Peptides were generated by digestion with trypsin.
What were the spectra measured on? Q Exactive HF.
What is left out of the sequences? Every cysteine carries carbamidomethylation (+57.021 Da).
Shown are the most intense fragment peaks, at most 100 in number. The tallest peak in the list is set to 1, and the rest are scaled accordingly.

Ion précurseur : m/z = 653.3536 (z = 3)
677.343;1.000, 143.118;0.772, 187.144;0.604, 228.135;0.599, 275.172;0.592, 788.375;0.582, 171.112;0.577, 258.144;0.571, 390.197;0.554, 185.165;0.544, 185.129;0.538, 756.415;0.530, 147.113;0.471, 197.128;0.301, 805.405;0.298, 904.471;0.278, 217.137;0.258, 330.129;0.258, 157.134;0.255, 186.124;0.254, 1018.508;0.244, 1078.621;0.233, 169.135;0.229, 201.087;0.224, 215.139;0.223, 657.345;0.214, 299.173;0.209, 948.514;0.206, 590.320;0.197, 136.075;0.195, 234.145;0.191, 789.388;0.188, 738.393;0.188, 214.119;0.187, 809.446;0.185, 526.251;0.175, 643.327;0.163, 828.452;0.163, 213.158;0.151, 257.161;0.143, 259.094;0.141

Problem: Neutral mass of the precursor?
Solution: Mass (neutral) 1957.039 Da, computed as (m/z − 1.00728) × 3.

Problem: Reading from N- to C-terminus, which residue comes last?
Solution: K, that is, lysine.

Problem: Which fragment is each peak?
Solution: [(147.113, "y(1)"), (275.172, "y(2)"), (390.197, "y(3)"), (590.320, "y(5)"), (677.343, "y(6)"), (805.405, "y(7)"), (904.471, "y(8)"), (1018.508, "y(9)"), (215.139, "b(2)"), (657.345, "b(6)"), (756.415, "b(7)"), (257.161, "y(2)-H2O"), (258.144, "y(2)-NH3"), (788.375, "y(7)-NH3"), (197.128, "b(2)-H2O"), (526.251, "b(5)-H2O"), (809.446, "b(8)-H2O"), (187.144, "a(2)"), (143.118, "internal VA-CO"), (157.134, "internal AL-CO"), (171.112, "internal VA"), (185.129, "internal AL"), (185.165, "internal LV-CO"), (186.124, "internal NV-CO"), (201.087, "internal AE"), (213.158, "internal LV"), (214.119, "internal NV"), (228.135, "internal LN"), (259.094, "internal EE"), (299.173, "internal ALN"), (330.129, "internal AEE")]

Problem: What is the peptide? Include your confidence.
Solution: LTAEELVALNVQSTVDQK - almost certain

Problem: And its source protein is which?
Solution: Glycine/betaine ABC transporter permease (MLI01_00620, A0A4Y4B4G6, Microbacterium maritypicum), residues 271 to 288.

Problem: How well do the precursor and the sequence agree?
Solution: m/z (calc) = 653.3529; error = +1.1 ppm.